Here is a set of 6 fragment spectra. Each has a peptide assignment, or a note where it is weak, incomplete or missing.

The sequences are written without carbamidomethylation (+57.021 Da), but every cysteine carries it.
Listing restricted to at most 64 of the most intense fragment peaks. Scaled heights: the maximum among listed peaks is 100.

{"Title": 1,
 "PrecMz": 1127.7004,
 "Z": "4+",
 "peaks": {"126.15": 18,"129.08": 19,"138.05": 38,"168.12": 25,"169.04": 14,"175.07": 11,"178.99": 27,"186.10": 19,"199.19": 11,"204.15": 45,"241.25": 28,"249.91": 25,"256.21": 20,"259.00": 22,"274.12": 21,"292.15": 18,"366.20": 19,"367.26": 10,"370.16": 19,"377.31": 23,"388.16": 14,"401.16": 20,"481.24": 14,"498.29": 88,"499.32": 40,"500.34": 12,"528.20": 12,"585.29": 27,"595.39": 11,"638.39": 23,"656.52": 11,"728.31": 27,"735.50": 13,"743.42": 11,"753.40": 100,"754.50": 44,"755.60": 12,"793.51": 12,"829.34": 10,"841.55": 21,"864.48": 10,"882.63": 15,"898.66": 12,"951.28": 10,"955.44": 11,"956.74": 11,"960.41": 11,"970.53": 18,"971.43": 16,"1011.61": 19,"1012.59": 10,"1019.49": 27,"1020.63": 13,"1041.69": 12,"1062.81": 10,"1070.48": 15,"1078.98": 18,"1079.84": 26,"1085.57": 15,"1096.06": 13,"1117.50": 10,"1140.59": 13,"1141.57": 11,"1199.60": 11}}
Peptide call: RQQDAEIEDNTNGS[+79.9663]PASEDTPEEEEEEEEEEEPASPPER
Confidence in the match: toss-up, 55%
Close rivals: RQQDAEIEDNTNGSPASEDT[+79.9663]PEEEEEEEEEEEPASPPER, long shot, 20%; RQQDAEIEDNTNGSPAS[+79.9663]EDTPEEEEEEEEEEEPASPPER, long shot, 10%; RQQDAEIEDNT[+79.9663]NGSPASEDTPEEEEEEEEEEEPASPPER, long shot, 10%
Ions assigned, taking the likeliest candidate: 129.08 = a1; 175.07 = y1; 377.31 = y7^2; 401.16 = y3; 481.24 = y4-NH3; 498.29 = y4; 499.32 = y4 13C; 528.20 = b4; 585.29 = y5; 728.31 = b6; 753.40 = y7; 754.50 = y7 13C; 841.55 = b7; 898.66 = b17-H3PO4^2; 970.53 = b8; 1011.61 = y9; 1012.59 = y9 13C; 1085.57 = b9; 1140.59 = y10; 1141.57 = y10 13C; 1199.60 = b10

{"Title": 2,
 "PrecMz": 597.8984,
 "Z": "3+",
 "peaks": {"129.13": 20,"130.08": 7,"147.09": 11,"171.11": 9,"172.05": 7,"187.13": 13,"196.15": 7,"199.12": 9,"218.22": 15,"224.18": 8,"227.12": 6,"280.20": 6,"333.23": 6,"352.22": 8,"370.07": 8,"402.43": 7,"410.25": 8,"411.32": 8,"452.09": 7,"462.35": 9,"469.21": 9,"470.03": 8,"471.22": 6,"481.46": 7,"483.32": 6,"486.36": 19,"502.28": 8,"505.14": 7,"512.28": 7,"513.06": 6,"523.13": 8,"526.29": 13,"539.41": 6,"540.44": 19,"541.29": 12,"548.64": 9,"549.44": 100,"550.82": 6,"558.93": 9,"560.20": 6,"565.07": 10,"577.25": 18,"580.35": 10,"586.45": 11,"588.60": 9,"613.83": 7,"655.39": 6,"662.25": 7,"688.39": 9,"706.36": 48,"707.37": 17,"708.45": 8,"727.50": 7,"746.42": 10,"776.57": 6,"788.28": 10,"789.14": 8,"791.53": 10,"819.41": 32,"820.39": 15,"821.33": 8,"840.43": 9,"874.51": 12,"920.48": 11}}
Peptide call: ESSDS[+79.9663]ANTTIEDEDAK
Confidence in the match: long shot, 35%
Close rivals: ESS[+79.9663]DSANTTIEDEDAK, long shot, 25%; ES[+79.9663]SDSANTTIEDEDAK, long shot, 20%; ESSDSANT[+79.9663]TIEDEDAK, long shot, 15%
Ions assigned, taking the likeliest candidate: 129.13 = y1-H2O; 147.09 = y1; 199.12 = b2-H2O; 218.22 = y2; 333.23 = y3; 410.25 = y7^2; 462.35 = y4; 502.28 = y9-H2O^2; 577.25 = y5; 688.39 = y6-H2O; 706.36 = y6; 707.37 = y6 13C; 819.41 = y7; 820.39 = y7 13C; 920.48 = y8

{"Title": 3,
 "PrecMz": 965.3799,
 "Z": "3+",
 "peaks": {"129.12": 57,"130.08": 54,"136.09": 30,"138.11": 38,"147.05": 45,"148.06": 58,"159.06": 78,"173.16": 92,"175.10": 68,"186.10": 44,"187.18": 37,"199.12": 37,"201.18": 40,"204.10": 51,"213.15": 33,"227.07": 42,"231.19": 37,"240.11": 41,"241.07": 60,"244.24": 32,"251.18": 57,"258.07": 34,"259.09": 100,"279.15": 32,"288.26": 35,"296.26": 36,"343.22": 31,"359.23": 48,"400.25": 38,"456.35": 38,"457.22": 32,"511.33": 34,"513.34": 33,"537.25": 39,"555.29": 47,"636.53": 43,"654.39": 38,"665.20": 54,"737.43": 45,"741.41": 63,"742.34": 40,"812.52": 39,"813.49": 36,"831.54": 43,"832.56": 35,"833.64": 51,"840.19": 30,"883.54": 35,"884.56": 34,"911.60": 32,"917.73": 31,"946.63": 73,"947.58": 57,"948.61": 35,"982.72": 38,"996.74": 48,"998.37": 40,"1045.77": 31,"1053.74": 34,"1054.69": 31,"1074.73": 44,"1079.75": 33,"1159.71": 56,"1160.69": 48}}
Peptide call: unassigned

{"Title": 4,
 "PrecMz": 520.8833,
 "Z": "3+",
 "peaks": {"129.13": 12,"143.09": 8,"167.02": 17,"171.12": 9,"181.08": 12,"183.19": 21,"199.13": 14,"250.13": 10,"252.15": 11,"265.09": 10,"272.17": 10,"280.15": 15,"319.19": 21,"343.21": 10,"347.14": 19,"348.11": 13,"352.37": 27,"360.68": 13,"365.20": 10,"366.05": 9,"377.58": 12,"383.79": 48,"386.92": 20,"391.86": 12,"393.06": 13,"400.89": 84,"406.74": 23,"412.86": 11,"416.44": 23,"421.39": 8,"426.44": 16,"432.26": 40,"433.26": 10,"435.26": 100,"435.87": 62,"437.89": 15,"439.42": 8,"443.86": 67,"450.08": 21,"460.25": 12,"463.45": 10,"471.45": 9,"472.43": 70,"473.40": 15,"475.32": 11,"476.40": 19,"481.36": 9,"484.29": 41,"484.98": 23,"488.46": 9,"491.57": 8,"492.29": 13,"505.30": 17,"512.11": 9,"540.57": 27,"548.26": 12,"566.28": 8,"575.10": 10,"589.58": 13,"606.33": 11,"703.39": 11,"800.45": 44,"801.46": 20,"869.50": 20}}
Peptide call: ESS[+79.9663]PIPS[+79.9663]PTSDRK
Confidence in the match: likely, 65%
Close rivals: ES[+79.9663]SPIPS[+79.9663]PTSDRK, long shot, 35%
Ions assigned, taking the likeliest candidate: 129.13 = y1-H2O; 352.37 = y6^2; 435.87 = y7^2; 484.29 = y8^2; 488.46 = precursor-H3PO4^3; 505.30 = y4; 589.58 = y10^2; 606.33 = y5; 703.39 = y6

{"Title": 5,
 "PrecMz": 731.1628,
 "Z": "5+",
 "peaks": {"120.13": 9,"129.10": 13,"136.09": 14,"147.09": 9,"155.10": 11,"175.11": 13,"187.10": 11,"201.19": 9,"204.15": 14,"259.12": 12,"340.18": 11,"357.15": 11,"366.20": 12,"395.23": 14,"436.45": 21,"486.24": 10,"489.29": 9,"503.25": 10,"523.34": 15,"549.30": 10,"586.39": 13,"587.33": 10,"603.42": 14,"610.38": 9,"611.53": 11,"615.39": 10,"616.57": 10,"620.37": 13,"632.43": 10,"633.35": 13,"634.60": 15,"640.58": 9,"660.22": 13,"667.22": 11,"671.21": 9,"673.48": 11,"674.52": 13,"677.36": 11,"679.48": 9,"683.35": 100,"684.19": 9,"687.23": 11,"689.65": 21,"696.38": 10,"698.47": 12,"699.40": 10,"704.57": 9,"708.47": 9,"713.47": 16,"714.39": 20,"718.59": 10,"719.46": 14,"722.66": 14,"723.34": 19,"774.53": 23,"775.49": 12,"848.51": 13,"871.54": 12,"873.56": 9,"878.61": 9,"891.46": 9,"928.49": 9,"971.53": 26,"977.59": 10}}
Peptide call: none found

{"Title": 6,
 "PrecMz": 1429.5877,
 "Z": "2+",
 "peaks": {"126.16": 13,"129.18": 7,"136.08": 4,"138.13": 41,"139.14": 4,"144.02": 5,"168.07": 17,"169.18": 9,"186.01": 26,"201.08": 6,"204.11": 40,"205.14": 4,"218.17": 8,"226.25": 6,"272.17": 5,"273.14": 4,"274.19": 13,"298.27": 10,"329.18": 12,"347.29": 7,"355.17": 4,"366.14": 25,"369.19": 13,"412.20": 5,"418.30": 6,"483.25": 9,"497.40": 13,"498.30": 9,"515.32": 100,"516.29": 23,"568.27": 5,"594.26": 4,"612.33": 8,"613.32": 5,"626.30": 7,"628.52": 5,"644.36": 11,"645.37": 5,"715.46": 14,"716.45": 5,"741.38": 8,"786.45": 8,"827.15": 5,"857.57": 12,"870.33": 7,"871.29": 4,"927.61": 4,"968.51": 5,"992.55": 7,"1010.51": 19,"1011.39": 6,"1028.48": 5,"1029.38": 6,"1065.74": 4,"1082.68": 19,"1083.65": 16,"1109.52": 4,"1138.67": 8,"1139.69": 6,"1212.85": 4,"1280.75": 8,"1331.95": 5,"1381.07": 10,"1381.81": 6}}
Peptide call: AEGAATEEEGT[+79.9663]PKES[+79.9663]EPQAAAEPAEAK
Confidence in the match: toss-up, 60%
Close rivals: AEGAAT[+79.9663]EEEGTPKES[+79.9663]EPQAAAEPAEAK, long shot, 35%
Ions assigned, taking the likeliest candidate: 129.18 = y1-H2O; 201.08 = b2; 218.17 = y2; 329.18 = b4; 347.29 = y3; 418.30 = y4; 483.25 = b6-H2O; 497.40 = y5-H2O; 515.32 = y5; 516.29 = y5 13C; 612.33 = b7-H2O; 626.30 = y6-H2O; 644.36 = y6; 645.37 = y6 13C; 715.46 = y7; 716.45 = y7 13C; 741.38 = b8-H2O; 786.45 = y8; 857.57 = y9; 870.33 = b9-H2O; 871.29 = b9-H2O 13C; 968.51 = y10-NH3; 1028.48 = b11-H3PO4; 1082.68 = y11; 1083.65 = y11 13C; 1381.07 = precursor-H3PO4^2

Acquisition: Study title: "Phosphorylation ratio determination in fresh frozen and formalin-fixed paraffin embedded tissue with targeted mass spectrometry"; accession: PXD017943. Origin (species): Homo sapiens. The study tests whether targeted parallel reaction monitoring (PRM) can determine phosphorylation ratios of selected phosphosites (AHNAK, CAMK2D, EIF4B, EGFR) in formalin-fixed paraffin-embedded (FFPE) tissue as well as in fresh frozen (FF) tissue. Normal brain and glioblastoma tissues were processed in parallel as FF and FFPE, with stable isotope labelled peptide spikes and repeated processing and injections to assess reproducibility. Spectrometer: Orbitrap Fusion Lumos. Low-resolution MS/MS; allow 0.5 m/z on fragment masses.